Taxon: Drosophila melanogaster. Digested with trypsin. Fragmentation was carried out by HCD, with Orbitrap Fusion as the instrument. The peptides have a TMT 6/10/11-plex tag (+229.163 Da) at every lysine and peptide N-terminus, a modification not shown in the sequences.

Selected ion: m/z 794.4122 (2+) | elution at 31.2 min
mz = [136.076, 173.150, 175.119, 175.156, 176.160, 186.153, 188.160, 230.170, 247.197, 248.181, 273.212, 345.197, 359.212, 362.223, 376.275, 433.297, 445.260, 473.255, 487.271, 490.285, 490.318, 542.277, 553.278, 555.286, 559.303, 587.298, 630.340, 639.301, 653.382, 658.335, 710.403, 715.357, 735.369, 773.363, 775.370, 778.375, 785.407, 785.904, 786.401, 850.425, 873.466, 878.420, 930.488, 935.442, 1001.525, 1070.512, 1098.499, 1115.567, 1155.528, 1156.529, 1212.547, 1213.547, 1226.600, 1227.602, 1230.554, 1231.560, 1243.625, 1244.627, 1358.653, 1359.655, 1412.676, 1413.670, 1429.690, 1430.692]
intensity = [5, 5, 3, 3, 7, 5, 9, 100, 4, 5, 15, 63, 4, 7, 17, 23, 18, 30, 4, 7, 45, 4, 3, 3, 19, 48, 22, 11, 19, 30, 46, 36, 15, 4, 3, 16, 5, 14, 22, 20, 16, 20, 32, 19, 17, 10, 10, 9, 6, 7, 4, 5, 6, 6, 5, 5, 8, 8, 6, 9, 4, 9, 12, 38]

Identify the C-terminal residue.
Lysine [K].

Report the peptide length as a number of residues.
It contains 11 residues.

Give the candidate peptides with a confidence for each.
DQNAGYGYGGK 99%

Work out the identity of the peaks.
136.08 (immonium Y), 230.17 (intact tag), 345.20 (b1), 376.28 (y1), 433.30 (y2), 445.26 (a2), 473.26 (b2), 490.32 (y3), 559.30 (a3), 587.30 (b3), 630.34 (a4), 653.38 (y4), 658.34 (b4), 710.40 (y5), 715.36 (b5), 785.41 (prec-H2O++), 785.90 (prec-NH3++), 786.40 (prec-NH3++ M+1), 850.43 (a6), 873.47 (y6), 878.42 (b6), 930.49 (y7), 935.44 (b7), 1001.53 (y8), 1070.51 (a8), 1098.50 (b8), 1115.57 (y9), 1155.53 (b9), 1156.53 (b9 M+1), 1212.55 (b10), 1213.55 (b10 M+1), 1226.60 (y10-NH3), 1227.60 (y10-NH3 M+1), 1243.63 (y10), 1244.63 (y10 M+1)

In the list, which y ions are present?
y1, y2, y3, y4, y5, y6, y7, y8, y9 and y10.

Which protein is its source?
Cortactin, isoform A (Cortactin, Q9VDF4), residues 78 to 88.

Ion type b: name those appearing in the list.
b1, b2, b3, b4, b5, b6, b7, b8, b9 and b10.